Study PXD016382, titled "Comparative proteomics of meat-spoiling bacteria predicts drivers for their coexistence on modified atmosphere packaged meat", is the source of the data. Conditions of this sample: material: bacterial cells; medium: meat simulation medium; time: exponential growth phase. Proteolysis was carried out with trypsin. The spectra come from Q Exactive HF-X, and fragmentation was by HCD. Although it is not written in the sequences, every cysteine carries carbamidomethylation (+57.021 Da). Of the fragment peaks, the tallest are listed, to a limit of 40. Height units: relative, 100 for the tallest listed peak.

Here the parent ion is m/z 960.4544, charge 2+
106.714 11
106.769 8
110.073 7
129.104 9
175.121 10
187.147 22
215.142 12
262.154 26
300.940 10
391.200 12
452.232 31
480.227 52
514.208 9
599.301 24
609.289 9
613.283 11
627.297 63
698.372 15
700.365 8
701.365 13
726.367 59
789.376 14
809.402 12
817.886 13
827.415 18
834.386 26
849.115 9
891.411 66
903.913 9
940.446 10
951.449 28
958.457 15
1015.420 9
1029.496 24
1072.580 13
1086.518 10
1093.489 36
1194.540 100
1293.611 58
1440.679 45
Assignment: IGDGHFVTMAGPCSVESR (0.99)
Mods: only the fixed ones
Chemical formula: C80H126N24O27S2
Calculated mass: 1918.8666 Da
Species: Carnobacterium divergens
Measured neutral mass: 1918.894 Da
Order taken from the database: G2-D3, P12-V15
Ions assigned:
- y1, 175.12
- y2, 262.15
- y3, 391.20
- y7, 834.39
- y8, 891.41
- y10, 1093.49
- y11, 1194.54
- y12, 1293.61
- y13, 1440.68
- y14 2+, 789.38
- y15 2+, 817.89
- y17 2+, 903.91
- b5, 480.23
- b6, 627.30
- b7, 726.37
- b8, 827.42
- b9, 958.46
- b10, 1029.50
- b11, 1086.52
- b6-H2O, 609.29
- b8-H2O, 809.40
- b9-H2O, 940.45
- a5, 452.23
- a6, 599.30
- a7, 698.37
- p-H2O 2+, 951.45
- imm(H), 110.07